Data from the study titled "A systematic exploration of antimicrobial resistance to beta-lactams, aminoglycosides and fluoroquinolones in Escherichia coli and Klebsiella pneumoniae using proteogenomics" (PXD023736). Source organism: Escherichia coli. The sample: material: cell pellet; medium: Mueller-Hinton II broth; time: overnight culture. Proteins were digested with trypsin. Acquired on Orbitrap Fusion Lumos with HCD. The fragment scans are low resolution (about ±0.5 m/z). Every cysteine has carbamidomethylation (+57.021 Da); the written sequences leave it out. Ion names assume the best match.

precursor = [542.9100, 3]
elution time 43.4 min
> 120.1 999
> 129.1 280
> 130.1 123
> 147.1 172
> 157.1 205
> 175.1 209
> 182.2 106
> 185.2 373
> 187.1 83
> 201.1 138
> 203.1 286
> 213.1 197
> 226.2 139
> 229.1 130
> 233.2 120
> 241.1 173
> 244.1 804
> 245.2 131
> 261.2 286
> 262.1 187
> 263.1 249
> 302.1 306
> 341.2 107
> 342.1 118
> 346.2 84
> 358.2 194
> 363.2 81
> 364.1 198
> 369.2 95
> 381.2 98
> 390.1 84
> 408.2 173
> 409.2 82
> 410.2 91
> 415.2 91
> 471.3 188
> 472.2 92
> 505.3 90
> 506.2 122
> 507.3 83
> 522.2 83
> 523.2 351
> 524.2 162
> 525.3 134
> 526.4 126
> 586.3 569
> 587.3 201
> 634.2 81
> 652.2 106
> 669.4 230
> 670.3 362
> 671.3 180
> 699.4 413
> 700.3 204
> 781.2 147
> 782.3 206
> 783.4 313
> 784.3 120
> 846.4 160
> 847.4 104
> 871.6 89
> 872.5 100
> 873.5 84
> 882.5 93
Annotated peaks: 120.1 [immonium F]; 129.1 [y1-H2O]; 147.1 [y1]; 244.1 [y2]; 263.1 [b2]; 346.2 [b3-H2O]; 358.2 [y3]; 364.1 [b3]; 471.3 [y4]; 506.2 [b4-H2O]; 586.3 [y5]; 587.3 [y5 iso1]; 634.2 [b5-H2O]; 652.2 [b5]; 699.4 [y6]; 700.3 [y6 iso1]; 781.2 [b6]; 846.4 [y7]; 847.4 [y7 iso1]
Top candidate: DM(+15.99)TCQEFIDLNPK, 99%
Mods: oxidation on M2; Calculated monoisotopic mass: 1625.7065 Da; Mass error: +1.0 ppm; Matched intensity: 43%; Bond coverage: 10 of 12; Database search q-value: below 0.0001; Protein's organism: Escherichia coli